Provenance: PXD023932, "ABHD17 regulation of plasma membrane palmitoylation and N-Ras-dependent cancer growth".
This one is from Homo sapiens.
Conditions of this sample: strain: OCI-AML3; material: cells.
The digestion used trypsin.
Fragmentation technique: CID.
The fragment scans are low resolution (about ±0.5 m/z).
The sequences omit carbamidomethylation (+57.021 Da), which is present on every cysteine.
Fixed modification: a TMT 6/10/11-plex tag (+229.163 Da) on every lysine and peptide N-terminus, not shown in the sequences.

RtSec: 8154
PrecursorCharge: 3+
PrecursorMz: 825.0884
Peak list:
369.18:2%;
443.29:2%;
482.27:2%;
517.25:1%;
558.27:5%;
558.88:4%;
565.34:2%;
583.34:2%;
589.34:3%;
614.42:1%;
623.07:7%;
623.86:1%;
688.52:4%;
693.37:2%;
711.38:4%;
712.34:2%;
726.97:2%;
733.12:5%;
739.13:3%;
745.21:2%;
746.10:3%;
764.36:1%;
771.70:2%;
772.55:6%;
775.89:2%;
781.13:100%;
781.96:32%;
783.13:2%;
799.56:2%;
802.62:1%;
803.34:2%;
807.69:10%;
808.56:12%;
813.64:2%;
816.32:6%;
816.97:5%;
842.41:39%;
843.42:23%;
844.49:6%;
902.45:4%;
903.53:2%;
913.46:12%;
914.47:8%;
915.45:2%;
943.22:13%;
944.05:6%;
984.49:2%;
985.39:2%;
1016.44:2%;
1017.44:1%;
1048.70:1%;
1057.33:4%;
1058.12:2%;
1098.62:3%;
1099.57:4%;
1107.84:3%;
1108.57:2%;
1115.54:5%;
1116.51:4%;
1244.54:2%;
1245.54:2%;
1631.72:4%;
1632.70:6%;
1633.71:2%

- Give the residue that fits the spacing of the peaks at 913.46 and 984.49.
  With a residue mass of 71.04, alanine (A) matches the gap of 71.03.

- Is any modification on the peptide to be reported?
  No.

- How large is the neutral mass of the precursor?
  From (m/z − 1.00728) × 3 we get 2472.243 Da.

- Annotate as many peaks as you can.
  b13^2+ at 781.13, y8 at 842.41, y8 isotope at 843.42, b17^2+ at 943.22, y9 at 913.46, b14-H2O^2+ at 807.69, y9 isotope at 914.47, b14^2+ at 816.32, b9 at 1115.54, b7 at 902.45, b14 at 1631.72, b9 isotope at 1116.51, y5 at 589.34, b6 at 803.34, b2 at 443.29, b7 isotope at 903.53, b8 at 1016.44, b10 at 1244.54, b10 isotope at 1245.54, y10 at 984.49, b8 isotope at 1017.44

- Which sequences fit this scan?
  1. NVSTGDVNVEMNAAPGVDLTQL - 99%

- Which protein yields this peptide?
  Keratin, type I cytoskeletal 10 (KRT10, P13645), residues 296 to 317.

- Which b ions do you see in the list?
  b2, b6, b7, b8, b9, b10, b13, b14 and b17.

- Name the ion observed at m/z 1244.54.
  What appears at m/z 1244.54 is b10, namely the first 10 residues (NVSTGDVNVE), charge 1+.

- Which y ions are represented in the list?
  y5, y8, y9 and y10.